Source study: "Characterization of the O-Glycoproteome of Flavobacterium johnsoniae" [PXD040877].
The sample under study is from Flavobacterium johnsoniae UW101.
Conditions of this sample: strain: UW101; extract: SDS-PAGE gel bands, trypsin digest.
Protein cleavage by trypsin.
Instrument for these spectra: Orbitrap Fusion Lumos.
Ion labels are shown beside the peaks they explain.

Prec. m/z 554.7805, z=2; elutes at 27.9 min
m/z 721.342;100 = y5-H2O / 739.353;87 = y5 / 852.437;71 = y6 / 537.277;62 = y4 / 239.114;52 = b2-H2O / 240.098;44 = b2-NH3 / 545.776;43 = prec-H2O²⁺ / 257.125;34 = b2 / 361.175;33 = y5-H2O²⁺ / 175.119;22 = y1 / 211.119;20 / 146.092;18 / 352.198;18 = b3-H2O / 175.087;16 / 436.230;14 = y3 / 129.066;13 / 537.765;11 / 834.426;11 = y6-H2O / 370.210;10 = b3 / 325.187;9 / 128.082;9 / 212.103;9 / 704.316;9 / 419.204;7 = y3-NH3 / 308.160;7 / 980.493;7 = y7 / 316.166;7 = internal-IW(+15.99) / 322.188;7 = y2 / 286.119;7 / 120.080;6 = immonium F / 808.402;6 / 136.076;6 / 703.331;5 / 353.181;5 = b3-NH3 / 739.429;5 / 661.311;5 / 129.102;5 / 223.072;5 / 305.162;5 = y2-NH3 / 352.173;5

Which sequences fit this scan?
QQIW(+15.99)TNFR
Chance of being right: 0.90

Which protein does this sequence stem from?
YD repeat protein (Fjoh_0606, A5FMC0), residues 1211 to 1218.

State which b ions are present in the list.
b2 and b3.